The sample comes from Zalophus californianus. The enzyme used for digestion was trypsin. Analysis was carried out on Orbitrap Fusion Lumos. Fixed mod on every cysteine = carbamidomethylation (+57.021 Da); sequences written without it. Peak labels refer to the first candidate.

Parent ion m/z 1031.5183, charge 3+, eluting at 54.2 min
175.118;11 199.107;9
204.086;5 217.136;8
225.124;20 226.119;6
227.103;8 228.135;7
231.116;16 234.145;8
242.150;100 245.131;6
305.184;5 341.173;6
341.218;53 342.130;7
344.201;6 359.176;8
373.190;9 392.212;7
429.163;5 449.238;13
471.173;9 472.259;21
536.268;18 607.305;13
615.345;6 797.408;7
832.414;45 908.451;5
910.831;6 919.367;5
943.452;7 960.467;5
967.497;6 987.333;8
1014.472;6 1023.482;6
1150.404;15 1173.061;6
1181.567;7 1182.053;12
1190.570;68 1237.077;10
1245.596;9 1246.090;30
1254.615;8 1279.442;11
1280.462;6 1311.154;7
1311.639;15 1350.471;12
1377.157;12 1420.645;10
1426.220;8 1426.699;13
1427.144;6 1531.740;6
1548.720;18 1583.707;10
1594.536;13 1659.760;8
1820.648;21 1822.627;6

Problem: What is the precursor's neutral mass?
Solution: 3091.533 Da, calculated as (m/z − 1.00728) × 3.

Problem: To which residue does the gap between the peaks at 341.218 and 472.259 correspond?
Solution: They sit 131.041 apart, and that matches methionine (M) (residue mass 131.040).

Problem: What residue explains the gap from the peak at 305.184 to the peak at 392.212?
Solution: They sit 87.028 apart, and that matches serine (S) (residue mass 87.032).

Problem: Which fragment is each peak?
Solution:
234.145: y2 +SK
305.184: y3 +A
392.212: y4 +S
449.238: y5 +G
225.124: y5++
536.268: y6 +S
607.305: y7 +A
832.414: y9 +PQ
960.467: y10 +Q
1583.707: y16
1190.570: y23++
1254.615: y24++ +Q
1311.154: y25++ +I
1426.220: y27++ +VM
242.150: b2 +IQ
341.218: b3 +V
472.259: b4 +M
359.176: y8-H2O++
943.452: y10-NH3
967.497: y19-H2O++
1181.567: y23-H2O++
1182.053: y23-NH3++
1245.596: y24-H2O++
1246.090: y24-NH3++
199.107: int. PE-CO
217.136: int. MI-CO
226.119: int. QP
227.103: int. PE
228.135: int. QV
231.116: int. VM
245.131: int. MI
344.201: int. VMI
373.190: int. MIQ
429.163: int. PSED

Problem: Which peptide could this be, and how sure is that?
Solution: IQVMIQPSEDIVRPENGPEQPQASGSASK
Confidence: almost certain